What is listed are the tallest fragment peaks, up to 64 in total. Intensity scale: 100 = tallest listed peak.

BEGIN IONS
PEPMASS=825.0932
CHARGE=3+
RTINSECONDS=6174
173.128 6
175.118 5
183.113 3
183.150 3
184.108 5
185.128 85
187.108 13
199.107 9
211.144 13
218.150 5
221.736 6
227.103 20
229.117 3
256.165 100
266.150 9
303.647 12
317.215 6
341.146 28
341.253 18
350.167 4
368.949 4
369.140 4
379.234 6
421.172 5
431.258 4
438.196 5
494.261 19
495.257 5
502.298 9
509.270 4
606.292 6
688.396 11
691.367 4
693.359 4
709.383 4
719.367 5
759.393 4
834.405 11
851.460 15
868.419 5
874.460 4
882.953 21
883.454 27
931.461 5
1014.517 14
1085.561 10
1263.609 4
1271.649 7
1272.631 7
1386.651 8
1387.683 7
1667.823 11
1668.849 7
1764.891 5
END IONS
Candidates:
1. LAALPENPPAIDWAYYK(cm)ANVAK	favoured, 75%
Ions assigned: 218.150: y2, 317.215: y3, 431.258: y4, 502.298: y5, 688.396: y6, 851.460: y7, 1014.517: y8, 1085.561: y9, 1271.649: y10, 1386.651: y11, 1667.823: y14, 1764.891: y15, 882.953: y15^2, 185.128: b2, 256.165: b3, 709.383: b7, 931.461: y16-17^2, 691.367: b7-18, 183.150: int LP-28, 199.107: int PE-28, 211.144: int LP, 227.103: int PE, 229.117: int ID, 266.150: int PPA, 341.146: int PEN, 379.234: int PPAI, 438.196: int PENP, 494.261: int PPAID, 883.454: y15^2+i

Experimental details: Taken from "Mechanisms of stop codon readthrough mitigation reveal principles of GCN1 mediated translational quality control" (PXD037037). The study's record names Caenorhabditis elegans and Homo sapiens. The protein sample was treated with trypsin for digestion. MS instrument: Q Exactive HF | fragmentation: HCD.